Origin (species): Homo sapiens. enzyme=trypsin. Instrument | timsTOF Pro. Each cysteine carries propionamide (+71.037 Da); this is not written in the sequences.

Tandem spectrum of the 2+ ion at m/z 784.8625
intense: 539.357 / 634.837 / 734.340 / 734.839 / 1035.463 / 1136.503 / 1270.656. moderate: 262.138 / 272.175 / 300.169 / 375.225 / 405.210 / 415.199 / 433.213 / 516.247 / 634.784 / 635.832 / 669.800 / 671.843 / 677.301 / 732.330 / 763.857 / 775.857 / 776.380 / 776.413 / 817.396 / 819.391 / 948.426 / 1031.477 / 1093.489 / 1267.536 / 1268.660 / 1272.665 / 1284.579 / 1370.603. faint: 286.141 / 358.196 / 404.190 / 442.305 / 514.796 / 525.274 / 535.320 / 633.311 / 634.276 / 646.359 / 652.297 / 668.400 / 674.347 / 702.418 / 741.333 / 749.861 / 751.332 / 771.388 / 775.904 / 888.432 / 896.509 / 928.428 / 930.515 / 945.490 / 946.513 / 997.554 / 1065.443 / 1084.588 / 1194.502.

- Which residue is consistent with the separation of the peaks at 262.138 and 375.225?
  The peaks are 113.087 apart, matching leucine or isoleucine (L/I) with residue mass 113.084.

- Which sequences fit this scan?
  1. TPSFTSEWEEIDK (0.99)

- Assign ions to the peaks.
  {"y2": 262.138, "y3": 375.225, "y5": 633.311, "y6": 819.391, "y7": 948.426, "y8": 1035.463, "y9": 1136.503, "y11": 1370.603, "y12++": 734.340, "b3": 286.141, "b4": 433.213, "b9": 1065.443, "b10": 1194.502, "y3-NH3": 358.196, "y11-NH3++": 677.301, "b4-H2O": 415.199, "b5-H2O": 516.247, "b7-H2O": 732.330, "prec-H2O++": 775.857, "y12++ isotope": 734.839}

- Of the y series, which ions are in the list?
  y2, y3, y5, y6, y7, y8, y9, y11 and y12.

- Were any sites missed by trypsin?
  None were missed.

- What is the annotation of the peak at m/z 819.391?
  Peak m/z 819.391 -> y6: the last 6 residues (WEEIDK), charge 1+.